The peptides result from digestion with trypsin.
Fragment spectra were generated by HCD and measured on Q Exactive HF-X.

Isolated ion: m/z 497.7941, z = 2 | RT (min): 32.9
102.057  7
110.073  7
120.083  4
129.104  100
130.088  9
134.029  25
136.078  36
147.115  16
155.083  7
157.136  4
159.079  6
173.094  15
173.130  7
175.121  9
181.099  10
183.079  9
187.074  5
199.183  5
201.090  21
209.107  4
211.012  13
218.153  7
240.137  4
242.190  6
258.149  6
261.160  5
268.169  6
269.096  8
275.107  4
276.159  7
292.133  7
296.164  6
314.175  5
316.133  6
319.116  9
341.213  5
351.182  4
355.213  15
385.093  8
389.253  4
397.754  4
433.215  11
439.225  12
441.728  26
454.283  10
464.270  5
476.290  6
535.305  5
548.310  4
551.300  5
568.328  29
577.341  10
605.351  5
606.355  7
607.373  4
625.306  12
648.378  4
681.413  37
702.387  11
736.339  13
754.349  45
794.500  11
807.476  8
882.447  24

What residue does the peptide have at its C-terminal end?
Lysine [K].

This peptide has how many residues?
9 residues long.

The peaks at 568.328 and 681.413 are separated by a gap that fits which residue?
The residue mass of leucine or isoleucine (L/I) is 113.084, which matches the gap of 113.085.

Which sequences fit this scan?
EAILNVHAK
Confidence in the match: very strong

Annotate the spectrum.
147.115 [y1], 218.153 [y2], 355.213 [y3], 454.283 [y4], 568.328 [y5], 681.413 [y6], 341.213 [y6^2], 794.500 [y7], 397.754 [y7^2], 201.090 [b2], 314.175 [b3], 129.104 [y1-H2O], 130.088 [y1-NH3], 551.300 [y5-NH3], 183.079 [b2-H2O], 296.164 [b3-H2O], 102.057 [a1], 173.094 [a2], 351.182 [internal NVH], 464.270 [internal LNVH], 110.073 [imm(H)]

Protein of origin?
ATP-dependent zinc metalloprotease FtsH (ftsH, A0AB35G1V3, Leuconostoc gelidum), residues 363 to 371 (shared; other genes: 1).

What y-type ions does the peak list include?
y1, y2, y3, y4, y5, y6 and y7.

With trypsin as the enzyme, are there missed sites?
The peptide contains none.

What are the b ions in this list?
b2 and b3.